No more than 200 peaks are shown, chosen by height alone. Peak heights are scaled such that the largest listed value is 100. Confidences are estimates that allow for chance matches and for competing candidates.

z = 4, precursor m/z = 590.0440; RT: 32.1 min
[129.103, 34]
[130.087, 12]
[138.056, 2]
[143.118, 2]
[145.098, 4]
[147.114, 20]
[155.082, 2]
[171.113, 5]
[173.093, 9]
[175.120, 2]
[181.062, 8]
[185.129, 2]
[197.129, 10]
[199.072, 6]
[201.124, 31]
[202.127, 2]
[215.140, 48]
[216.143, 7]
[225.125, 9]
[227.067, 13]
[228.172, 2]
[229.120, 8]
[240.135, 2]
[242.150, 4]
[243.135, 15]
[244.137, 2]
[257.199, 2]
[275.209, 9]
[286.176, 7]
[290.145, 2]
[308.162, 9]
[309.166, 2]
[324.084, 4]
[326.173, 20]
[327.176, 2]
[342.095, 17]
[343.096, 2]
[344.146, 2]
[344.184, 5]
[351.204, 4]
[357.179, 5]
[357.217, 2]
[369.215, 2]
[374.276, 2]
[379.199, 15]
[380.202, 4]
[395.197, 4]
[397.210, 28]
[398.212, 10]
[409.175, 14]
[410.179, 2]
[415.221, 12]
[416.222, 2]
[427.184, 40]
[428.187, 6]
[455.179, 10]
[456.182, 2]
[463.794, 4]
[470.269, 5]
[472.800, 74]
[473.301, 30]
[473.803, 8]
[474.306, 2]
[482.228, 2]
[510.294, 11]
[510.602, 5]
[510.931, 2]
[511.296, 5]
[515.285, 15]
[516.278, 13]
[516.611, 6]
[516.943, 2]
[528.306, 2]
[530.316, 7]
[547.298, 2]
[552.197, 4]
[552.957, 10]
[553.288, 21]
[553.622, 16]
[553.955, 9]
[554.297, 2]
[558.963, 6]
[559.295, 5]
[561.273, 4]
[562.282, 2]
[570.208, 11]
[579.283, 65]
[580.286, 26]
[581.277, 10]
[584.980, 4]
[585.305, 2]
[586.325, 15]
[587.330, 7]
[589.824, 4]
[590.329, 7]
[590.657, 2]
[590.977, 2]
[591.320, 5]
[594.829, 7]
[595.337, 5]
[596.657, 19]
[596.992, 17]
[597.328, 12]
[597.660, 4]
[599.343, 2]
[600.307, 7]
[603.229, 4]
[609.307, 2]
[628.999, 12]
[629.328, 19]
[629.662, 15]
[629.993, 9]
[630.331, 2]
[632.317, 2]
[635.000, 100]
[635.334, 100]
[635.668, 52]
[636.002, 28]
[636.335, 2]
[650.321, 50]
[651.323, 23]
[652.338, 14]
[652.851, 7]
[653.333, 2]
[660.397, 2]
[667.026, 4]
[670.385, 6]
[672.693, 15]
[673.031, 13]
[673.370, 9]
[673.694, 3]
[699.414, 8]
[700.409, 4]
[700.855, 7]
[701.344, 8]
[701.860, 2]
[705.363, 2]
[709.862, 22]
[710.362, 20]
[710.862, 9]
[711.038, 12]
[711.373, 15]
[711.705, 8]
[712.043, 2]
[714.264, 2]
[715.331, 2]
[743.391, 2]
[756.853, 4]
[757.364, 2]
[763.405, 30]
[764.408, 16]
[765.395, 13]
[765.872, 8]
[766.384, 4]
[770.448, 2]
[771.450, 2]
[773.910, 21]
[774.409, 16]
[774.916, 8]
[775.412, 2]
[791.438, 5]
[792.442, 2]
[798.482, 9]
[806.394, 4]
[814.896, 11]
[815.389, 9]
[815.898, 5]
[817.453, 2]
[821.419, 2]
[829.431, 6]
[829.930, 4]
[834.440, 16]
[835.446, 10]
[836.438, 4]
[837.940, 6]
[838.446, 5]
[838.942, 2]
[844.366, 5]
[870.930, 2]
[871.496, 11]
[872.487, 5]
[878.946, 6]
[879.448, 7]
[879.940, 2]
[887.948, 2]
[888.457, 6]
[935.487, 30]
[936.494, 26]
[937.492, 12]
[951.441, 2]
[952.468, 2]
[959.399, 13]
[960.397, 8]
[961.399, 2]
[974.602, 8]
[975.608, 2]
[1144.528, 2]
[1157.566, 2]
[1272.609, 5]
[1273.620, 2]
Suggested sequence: [Gln->pyro-Glu]-QDDIDLQKDDEDTREALVKK (prob. 99%)
Molecular formula: C98H161N27O40
Monoisotopic mass: 2356.1394 Da
Error: +3.2 ppm
Share of listed intensity explained: 46%
Bonds covered: 12 of 19
Protein match: Telomeric repeat-binding factor 2-interacting protein 1 (TERF2IP, Q9NYB0)
Precursor neutral mass: 2356.147 Da
Peak assignments:
| m/z | ion |
|---|---|
| 147.114 | y1 |
| 275.209 | y2 |
| 374.276 | y3 |
| 472.800 | y8(2+) |
| 530.316 | y9(2+) |
| 709.862 | y12(2+) |
| 773.910 | y13(2+) |
| 516.278 | y13(3+) |
| 837.940 | y14(2+) |
| 558.963 | y14(3+) |
| 596.657 | y15(3+) |
| 635.000 | y16(3+) |
| 672.693 | y17(3+) |
| 711.038 | y18(3+) |
| 227.067 | b2 |
| 342.095 | b3 |
| 455.179 | b4 |
| 570.208 | b5 |
| 129.103 | y1-H2O |
| 130.087 | y1-NH3 |
| 257.199 | y2-H2O |
| 463.794 | y8-H2O(2+) |
| 586.325 | y10-NH3(2+) |
| 700.855 | y12-H2O(2+) |
| 701.344 | y12-NH3(2+) |
| 765.395 | y13-NH3(2+) |
| 829.431 | y14-NH3(2+) |
| 324.084 | b3-H2O |
| 552.197 | b5-H2O |
| 199.072 | a2 |
| 427.184 | a4 |
| 344.146 | internal-DDI |
| 357.179 | internal-DLQ |
| 343.096 | b3 isotope |
| 428.187 | a4 isotope |
| 456.182 | b4 isotope |
| 473.301 | y8(2+) isotope |
| 473.803 | y8(2+) 2nd isotope |
| 474.306 | y8(2+) 3rd isotope |
| 516.611 | y13(3+) isotope |
| 516.943 | y13(3+) 2nd isotope |
| 559.295 | y14(3+) isotope |
| 596.992 | y15(3+) isotope |
| 597.328 | y15(3+) 2nd isotope |
| 597.660 | y15(3+) 3rd isotope |
| 635.334 | y16(3+) isotope |
| 635.668 | y16(3+) 2nd isotope |
| 636.002 | y16(3+) 3rd isotope |
| 673.031 | y17(3+) isotope |
| 673.370 | y17(3+) 2nd isotope |
| 710.362 | y12(2+) isotope |
| 710.862 | y12(2+) 2nd isotope |
| 711.373 | y18(3+) isotope |
| 711.705 | y18(3+) 2nd isotope |
| 712.043 | y18(3+) 3rd isotope |
| 774.409 | y13(2+) isotope |
| 774.916 | y13(2+) 2nd isotope |
| 775.412 | y13(2+) 3rd isotope |
| 829.930 | y14-NH3(2+) isotope |
| 838.446 | y14(2+) isotope |
| 838.942 | y14(2+) 2nd isotope |

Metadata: The sample derives from Homo sapiens. Proteolysis: trypsin. Peptides were fragmented with HCD.